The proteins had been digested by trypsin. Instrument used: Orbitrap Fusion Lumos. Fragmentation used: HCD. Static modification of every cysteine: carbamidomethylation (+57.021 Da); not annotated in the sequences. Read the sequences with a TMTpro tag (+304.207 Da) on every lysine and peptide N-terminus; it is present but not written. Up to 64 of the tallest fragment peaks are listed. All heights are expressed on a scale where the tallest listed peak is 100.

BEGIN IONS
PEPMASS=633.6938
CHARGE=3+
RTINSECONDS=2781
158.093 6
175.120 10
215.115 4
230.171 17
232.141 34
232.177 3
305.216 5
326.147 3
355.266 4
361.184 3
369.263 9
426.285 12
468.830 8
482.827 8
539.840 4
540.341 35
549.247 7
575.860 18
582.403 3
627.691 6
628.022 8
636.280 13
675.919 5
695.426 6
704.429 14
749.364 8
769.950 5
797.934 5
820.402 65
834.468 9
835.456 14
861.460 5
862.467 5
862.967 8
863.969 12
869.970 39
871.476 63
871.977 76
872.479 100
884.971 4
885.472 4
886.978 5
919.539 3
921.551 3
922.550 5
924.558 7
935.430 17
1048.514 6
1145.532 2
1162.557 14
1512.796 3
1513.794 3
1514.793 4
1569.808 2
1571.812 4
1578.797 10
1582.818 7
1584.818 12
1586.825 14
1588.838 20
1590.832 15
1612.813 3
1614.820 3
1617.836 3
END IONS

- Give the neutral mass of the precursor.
  The value is 1898.060 Da, the product of (m/z − 1.00728) and 3.

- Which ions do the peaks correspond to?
  y1-NH3 = 158.09 | y1 = 175.12 | y2-NH3 = 215.12 | y2 = 232.14 | intact tag = 305.22 | y3 = 361.18 | b1(2+) = 369.26 | b2(2+) = 426.29 | b3(2+) = 482.83 | b4(2+) = 540.34 | y5 = 549.25 | b5(2+) = 575.86 | parent-H2O(3+) = 627.69 | parent-NH3(3+) = 628.02 | y6 = 636.28 | b7(2+) = 675.92 | b8-H2O(2+) = 695.43 | b8(2+) = 704.43 | y7 = 749.36 | b9(2+) = 769.95 | y8 = 820.40 | b10(2+) = 834.47 | y9 = 935.43 | y10 = 1048.51 | y11-NH3 = 1145.53 | y11 = 1162.56

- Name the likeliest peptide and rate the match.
  * KNIDALSGMEGR, probability 99%

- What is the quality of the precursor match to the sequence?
  The m/z calculates to 633.6920, so the error is +2.9 ppm.

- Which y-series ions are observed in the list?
  y1, y2, y3, y5, y6, y7, y8, y9, y10 and y11.

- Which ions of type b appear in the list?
  b1, b2, b3, b4, b5, b7, b8, b9 and b10.

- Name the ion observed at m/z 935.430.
  The annotation at m/z 935.430 is y9, which stands for the last 9 residues (DALSGMEGR), charge 1+.